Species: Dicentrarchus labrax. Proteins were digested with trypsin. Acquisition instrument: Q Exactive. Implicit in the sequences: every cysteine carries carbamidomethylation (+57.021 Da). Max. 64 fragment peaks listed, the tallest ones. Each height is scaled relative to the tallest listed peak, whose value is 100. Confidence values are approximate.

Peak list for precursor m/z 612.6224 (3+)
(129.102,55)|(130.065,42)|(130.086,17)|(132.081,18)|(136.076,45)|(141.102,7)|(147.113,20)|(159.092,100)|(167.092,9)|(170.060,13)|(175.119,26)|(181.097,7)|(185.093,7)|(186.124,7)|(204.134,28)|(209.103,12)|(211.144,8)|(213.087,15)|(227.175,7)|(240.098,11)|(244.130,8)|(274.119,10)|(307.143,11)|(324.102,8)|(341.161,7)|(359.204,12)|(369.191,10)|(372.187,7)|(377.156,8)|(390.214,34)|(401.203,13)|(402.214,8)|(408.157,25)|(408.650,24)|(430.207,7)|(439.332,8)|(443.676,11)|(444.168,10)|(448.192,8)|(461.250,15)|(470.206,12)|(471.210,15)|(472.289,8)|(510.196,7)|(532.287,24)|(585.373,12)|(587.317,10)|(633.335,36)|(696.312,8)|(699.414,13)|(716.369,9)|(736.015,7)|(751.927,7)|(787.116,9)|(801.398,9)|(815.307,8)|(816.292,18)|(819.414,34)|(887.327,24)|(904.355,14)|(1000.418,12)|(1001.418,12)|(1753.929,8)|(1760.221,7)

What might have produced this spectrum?
QEHAHDDAIWTAAWGK
Confidence: firm, 99%

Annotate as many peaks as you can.
  129.10 y1-H2O
  130.09 y1-NH3
  147.11 y1
  159.09 Imm-W
  186.12 y2-H2O
  204.13 y2
  209.10 internal HA
  240.10 b2-H2O
  244.13 internal TAA
  377.16 b3-H2O
  390.21 y3
  401.20 y7-H2O^2
  408.16 b7-H2O^2
  408.65 b7-NH3^2
  430.21 internal WTAA
  443.68 b8-H2O^2
  444.17 b8-NH3^2
  448.19 b4-H2O
  461.25 y4
  532.29 y5
  633.34 y6
  801.40 y7-H2O
  815.31 b7-H2O
  816.29 b7-NH3
  819.41 y7
  887.33 b8-NH3
  904.36 b8
  1000.42 b9-NH3
  1001.42 b9-NH3 M+1